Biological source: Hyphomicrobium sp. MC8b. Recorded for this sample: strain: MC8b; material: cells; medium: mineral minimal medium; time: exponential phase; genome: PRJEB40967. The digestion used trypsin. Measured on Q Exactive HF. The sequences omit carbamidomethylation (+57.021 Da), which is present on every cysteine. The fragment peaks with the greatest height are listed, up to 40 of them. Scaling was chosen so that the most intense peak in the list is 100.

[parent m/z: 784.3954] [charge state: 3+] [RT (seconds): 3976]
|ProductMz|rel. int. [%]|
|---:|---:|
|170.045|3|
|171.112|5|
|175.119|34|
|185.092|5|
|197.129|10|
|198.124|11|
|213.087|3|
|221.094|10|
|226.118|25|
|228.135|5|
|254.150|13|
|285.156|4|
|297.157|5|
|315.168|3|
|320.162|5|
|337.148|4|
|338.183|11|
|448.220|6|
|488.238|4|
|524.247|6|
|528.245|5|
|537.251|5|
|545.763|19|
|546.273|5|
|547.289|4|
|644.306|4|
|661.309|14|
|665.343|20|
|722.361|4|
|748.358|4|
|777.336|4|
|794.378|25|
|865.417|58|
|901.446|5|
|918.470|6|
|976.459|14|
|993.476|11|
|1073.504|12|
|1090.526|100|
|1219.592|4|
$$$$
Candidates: {"YGVQVNSLGLTEPQAENNVYR": "99%"}
PTMs: none
Monoisotopic mass: 2350.1553 Da
Precursor mass error: +3.8 ppm
Explained intensity: 84%
Measured neutral mass: 2350.164 Da
Order not fixed by the main ion series: Y1-G2, N6-S7, L8-G9, L10-E12, N17-V19
Fragment matches:
y9 1090.526
y7 865.417
y1 175.119
int. PQ 226.118
y6 794.378
y5 665.343
y9^2 545.763
y8-NH3 976.459
y9-NH3 1073.504
y8 993.476
y2 338.183
int. PQ-CO 198.124
b2 221.094
b4 448.220
b9 918.470
int. LG 171.112
int. VQ 228.135
int. PQA 297.157
b3 320.162
y9-NH3^2 537.251
b9-NH3 901.446
b7 748.358
int. GVQ 285.156
b5 547.289
b6-NH3 644.306
y8-H2O^2 488.238
int. NSL 315.168